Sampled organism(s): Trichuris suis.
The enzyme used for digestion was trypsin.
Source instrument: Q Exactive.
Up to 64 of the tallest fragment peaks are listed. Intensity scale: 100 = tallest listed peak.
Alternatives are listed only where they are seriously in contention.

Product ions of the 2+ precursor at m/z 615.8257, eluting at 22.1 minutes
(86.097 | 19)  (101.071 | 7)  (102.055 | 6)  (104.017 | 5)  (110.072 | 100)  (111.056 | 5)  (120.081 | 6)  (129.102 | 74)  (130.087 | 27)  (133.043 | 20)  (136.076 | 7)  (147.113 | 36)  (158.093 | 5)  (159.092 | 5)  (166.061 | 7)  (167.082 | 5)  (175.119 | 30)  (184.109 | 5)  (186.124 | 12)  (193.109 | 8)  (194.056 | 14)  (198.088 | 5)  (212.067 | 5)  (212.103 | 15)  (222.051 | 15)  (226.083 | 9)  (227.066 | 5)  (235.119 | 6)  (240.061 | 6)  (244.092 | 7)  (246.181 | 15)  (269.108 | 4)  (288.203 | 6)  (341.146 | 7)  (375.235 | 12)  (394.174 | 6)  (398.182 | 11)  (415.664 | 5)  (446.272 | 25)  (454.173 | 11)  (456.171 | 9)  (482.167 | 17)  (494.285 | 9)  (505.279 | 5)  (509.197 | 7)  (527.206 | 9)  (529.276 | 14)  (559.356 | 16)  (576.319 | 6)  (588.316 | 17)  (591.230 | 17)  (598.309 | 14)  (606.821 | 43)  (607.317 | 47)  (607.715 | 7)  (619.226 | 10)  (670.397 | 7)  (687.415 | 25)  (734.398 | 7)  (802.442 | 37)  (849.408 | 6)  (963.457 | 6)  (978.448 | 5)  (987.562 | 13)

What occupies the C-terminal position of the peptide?
The residue is arginine (R).

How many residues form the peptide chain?
Length: 11 residues.

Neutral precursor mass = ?
The calculation (m/z − 1.00728) × 2 returns 1229.637 Da.

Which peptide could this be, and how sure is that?
* QDGKDQIASLR - 99%

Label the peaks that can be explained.
86.10 Imm-L/I; 101.07 a1; 158.09 y1-NH3; 175.12 y1; 226.08 b2-H2O; 227.07 b2-NH3; 244.09 b2; 288.20 y2; 375.24 y3; 446.27 y4; 494.29 y9++; 527.21 b5-NH3; 559.36 y5; 606.82 p-H2O++; 607.32 p-NH3++; 687.42 y6; 802.44 y7; 987.56 y9

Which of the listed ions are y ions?
y1, y2, y3, y4, y5, y6, y7 and y9.

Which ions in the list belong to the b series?
b2.